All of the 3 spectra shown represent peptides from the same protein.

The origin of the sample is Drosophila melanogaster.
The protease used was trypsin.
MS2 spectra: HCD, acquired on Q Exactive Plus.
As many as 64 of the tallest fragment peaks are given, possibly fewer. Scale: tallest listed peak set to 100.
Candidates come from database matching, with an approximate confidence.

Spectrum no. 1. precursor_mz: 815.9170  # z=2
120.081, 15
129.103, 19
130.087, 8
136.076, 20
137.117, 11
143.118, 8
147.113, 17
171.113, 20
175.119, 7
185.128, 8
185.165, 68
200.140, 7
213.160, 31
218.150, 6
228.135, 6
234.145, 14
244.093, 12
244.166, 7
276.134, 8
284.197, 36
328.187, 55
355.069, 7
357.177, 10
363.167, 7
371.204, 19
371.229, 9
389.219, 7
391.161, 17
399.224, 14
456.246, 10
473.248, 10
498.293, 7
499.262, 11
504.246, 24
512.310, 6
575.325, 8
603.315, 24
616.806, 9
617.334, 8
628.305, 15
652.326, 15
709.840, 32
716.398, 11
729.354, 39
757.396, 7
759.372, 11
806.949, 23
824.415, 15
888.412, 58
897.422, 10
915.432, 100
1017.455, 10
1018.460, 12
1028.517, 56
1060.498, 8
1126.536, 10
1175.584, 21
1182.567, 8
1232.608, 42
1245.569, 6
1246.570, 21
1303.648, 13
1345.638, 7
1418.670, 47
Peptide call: LVDAGFIWTEQHSK, probability 0.99
Ions assigned:
120.081, 15 F immonium
129.103, 19 y1-H2O
130.087, 8 y1-NH3
136.076, 20 none
137.117, 11 none
143.118, 8 none
147.113, 17 y1
171.113, 20 none
175.119, 7 none
185.128, 8 none
185.165, 68 a2
200.140, 7 none
213.160, 31 b2
218.150, 6 none
228.135, 6 none
234.145, 14 y2
244.093, 12 int(DAG)
244.166, 7 none
276.134, 8 int(AGF)
284.197, 36 none
328.187, 55 b3
355.069, 7 none
357.177, 10 none
363.167, 7 none
371.204, 19 y3
371.229, 9 a4
389.219, 7 int(AGFI)
391.161, 17 int(DAGF)
399.224, 14 b4
456.246, 10 b5
473.248, 10 none
498.293, 7 none
499.262, 11 y4
504.246, 24 none
512.310, 6 none
575.325, 8 none
603.315, 24 b6
616.806, 9 y10(2+)
617.334, 8 none
628.305, 15 y5
652.326, 15 y11(2+)
709.840, 32 y12(2+)
716.398, 11 b7
729.354, 39 y6
757.396, 7 none
759.372, 11 y13(2+)
806.949, 23 none
824.415, 15 none
888.412, 58 none
897.422, 10 y7-H2O
915.432, 100 y7
1017.455, 10 none
1018.460, 12 none
1028.517, 56 y8
1060.498, 8 none
1126.536, 10 none
1175.584, 21 y9
1182.567, 8 none
1232.608, 42 y10
1245.569, 6 none
1246.570, 21 none
1303.648, 13 y11
1345.638, 7 none
1418.670, 47 y12

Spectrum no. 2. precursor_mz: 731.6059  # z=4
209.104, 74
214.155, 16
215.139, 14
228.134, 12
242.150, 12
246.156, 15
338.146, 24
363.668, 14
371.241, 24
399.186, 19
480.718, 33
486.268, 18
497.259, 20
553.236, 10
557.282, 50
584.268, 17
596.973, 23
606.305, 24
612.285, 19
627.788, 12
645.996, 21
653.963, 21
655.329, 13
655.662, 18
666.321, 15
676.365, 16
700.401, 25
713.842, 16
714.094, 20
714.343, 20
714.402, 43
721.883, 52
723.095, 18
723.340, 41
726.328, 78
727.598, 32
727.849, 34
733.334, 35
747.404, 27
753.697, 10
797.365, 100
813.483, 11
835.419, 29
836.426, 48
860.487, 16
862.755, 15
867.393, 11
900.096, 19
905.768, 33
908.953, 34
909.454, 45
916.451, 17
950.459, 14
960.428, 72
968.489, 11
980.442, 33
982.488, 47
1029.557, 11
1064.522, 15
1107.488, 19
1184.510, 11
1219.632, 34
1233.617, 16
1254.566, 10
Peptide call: AHENTLGIKPEHGGLDFFYANDNHAR, probability 0.99
Ions assigned:
209.104, 74 b2
214.155, 16 none
215.139, 14 int(TL)
228.134, 12 none
242.150, 12 none
246.156, 15 y2
338.146, 24 b3
363.668, 14 y6(2+)
371.241, 24 none
399.186, 19 y7(2+)
480.718, 33 y8(2+)
486.268, 18 none
497.259, 20 y4
553.236, 10 b5
557.282, 50 b16(3+)
584.268, 17 none
596.973, 23 none
606.305, 24 b17(3+)
612.285, 19 y5
627.788, 12 y10(2+)
645.996, 21 none
653.963, 21 y17(3+)
655.329, 13 b18(3+)
655.662, 18 b18(3+) 13C
666.321, 15 b6
676.365, 16 none
700.401, 25 none
713.842, 16 y25(4+)
714.094, 20 y25(4+) 13C
714.343, 20 y25(4+) 13C2
714.402, 43 none
721.883, 52 none
723.095, 18 none
723.340, 41 b7
726.328, 78 y6
727.598, 32 none
727.849, 34 none
733.334, 35 y12-NH3(2+)
747.404, 27 none
753.697, 10 none
797.365, 100 y7
813.483, 11 none
835.419, 29 b16(2+)
836.426, 48 b8
860.487, 16 none
862.755, 15 y23(3+)
867.393, 11 y15(2+)
900.096, 19 none
905.768, 33 y24(3+)
908.953, 34 b17(2+)
909.454, 45 b17(2+) 13C
916.451, 17 none
950.459, 14 none
960.428, 72 y8
968.489, 11 none
980.442, 33 y17(2+)
982.488, 47 b18(2+)
1029.557, 11 none
1064.522, 15 none
1107.488, 19 y9
1184.510, 11 none
1219.632, 34 none
1233.617, 16 none
1254.566, 10 y10
Apparently also in the isolation window: INGM(ox)DTLTIDPVR (2+, m/z 730.87): b2 228.134, y3 371.241, y4 486.268, y6 700.401, y7 813.483, y9 1029.557, y11 1233.617

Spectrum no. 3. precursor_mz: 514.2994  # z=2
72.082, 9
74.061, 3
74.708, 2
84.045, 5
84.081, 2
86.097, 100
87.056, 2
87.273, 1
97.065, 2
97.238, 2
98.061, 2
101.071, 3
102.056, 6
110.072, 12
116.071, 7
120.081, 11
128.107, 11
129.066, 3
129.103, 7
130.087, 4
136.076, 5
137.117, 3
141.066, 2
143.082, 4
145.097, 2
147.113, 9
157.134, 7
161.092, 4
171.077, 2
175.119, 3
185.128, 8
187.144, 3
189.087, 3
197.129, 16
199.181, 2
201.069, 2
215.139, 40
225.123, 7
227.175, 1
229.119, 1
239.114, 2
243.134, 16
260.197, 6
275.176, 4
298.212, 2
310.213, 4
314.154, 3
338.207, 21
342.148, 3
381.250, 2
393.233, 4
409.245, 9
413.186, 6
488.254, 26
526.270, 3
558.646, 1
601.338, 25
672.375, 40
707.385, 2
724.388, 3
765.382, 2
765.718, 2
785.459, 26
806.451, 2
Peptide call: ELLAIC(nem)LK, probability 0.99
Ions assigned:
72.082, 9 none
74.061, 3 none
74.708, 2 none
84.045, 5 E-H2O immonium
84.081, 2 K-NH3 immonium
86.097, 100 L/I immonium
87.056, 2 none
87.273, 1 none
97.065, 2 none
97.238, 2 none
98.061, 2 none
101.071, 3 none
102.056, 6 a1
110.072, 12 none
116.071, 7 none
120.081, 11 none
128.107, 11 none
129.066, 3 none
129.103, 7 y1-H2O
130.087, 4 y1-NH3
136.076, 5 none
137.117, 3 none
141.066, 2 none
143.082, 4 none
145.097, 2 none
147.113, 9 y1
157.134, 7 int(LA-CO)
161.092, 4 none
171.077, 2 none
175.119, 3 none
185.128, 8 int(LA)
187.144, 3 none
189.087, 3 none
197.129, 16 none
199.181, 2 int(LL-CO)
201.069, 2 none
215.139, 40 a2
225.123, 7 b2-H2O
227.175, 1 int(LL)
229.119, 1 none
239.114, 2 none
243.134, 16 b2
260.197, 6 y2
275.176, 4 none
298.212, 2 int(LLA)
310.213, 4 none
314.154, 3 int(IC(nem)-CO)
338.207, 21 b3-H2O
342.148, 3 int(IC(nem))
381.250, 2 none
393.233, 4 y6(2+)
409.245, 9 b4-H2O
413.186, 6 int(AIC(nem))
488.254, 26 y3
526.270, 3 int(LAIC(nem))
558.646, 1 none
601.338, 25 y4
672.375, 40 y5
707.385, 2 none
724.388, 3 none
765.382, 2 none
765.718, 2 none
785.459, 26 y6
806.451, 2 none

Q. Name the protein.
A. 60S ribosomal export protein NMD3 (Nmd3, Q9UB80).

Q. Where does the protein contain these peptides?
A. ELLAICLK (87-94), LVDAGFIWTEQHSK (104-117), AHENTLGIKPEHGGLDFFYANDNHAR (190-215).

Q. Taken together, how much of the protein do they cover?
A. 48 of 521 residues, which is 9%.